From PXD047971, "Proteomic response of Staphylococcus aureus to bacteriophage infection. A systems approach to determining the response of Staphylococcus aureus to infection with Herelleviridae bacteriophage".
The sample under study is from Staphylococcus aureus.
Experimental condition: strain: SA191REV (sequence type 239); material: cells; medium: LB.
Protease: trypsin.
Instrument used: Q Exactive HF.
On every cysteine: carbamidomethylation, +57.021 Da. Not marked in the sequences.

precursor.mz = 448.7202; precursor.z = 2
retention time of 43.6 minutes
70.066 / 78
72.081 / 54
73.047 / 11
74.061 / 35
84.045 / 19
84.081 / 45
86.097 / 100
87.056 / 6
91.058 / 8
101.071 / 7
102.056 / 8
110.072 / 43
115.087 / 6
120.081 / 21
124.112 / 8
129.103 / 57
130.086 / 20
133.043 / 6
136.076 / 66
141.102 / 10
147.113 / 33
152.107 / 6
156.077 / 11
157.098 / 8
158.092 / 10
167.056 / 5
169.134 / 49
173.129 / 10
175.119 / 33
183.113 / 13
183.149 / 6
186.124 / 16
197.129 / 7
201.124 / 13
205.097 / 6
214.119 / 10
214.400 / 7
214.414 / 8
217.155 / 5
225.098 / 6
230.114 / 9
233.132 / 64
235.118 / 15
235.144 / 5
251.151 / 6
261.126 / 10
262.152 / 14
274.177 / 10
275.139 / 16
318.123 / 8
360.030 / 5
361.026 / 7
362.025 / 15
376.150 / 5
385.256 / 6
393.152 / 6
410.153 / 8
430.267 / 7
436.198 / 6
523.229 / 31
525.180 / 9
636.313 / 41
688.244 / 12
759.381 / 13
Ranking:
1) M(ox)ILSTCR [very strong, 98%]
Mods: oxidation on M1
Molecular formula: C35H65N11O12S2
Theoretical neutral mass: 895.4256 Da
Precursor mass error: +0.3 ppm
Backbone bonds with an ion: 4 of 6
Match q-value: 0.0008
Protein's organism: Staphylococcus aureus
Measured neutral mass: 895.426 Da
Assignments: 74.06 = immonium T; 86.10 = immonium L/I; 133.04 = immonium C(cam); 158.09 = y1-17; 175.12 = y1; 197.13 = b2-64; 233.13 = a2; 261.13 = b2; 318.12 = y2-17; 436.20 = y3; 523.23 = y4; 636.31 = y5